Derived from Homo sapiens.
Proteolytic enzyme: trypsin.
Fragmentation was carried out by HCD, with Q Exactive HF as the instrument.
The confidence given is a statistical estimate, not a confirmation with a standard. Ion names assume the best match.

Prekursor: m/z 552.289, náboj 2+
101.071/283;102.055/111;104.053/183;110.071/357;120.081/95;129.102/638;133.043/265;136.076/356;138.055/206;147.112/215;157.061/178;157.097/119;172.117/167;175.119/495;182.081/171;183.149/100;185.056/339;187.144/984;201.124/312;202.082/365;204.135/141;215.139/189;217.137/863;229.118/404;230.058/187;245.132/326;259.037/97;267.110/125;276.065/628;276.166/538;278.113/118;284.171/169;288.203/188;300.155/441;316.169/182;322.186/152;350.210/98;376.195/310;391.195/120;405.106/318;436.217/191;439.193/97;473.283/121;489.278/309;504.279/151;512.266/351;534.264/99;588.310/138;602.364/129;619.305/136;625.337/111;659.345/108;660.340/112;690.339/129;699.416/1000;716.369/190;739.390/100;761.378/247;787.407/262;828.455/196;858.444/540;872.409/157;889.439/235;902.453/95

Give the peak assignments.
101.071 (imm(Q)), 175.119 (y1), 187.144 (a2), 215.139 (b2), 276.166 (y2), 300.155 (int ADI), 391.195 (y3), 436.217 (y8-H2O 2+), 504.279 (y4), 619.305 (y5), 690.339 (y6), 761.378 (y7), 872.409 (y8-NH3), 889.439 (y8)

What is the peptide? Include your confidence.
TIQAADIDTR
Confidence: confident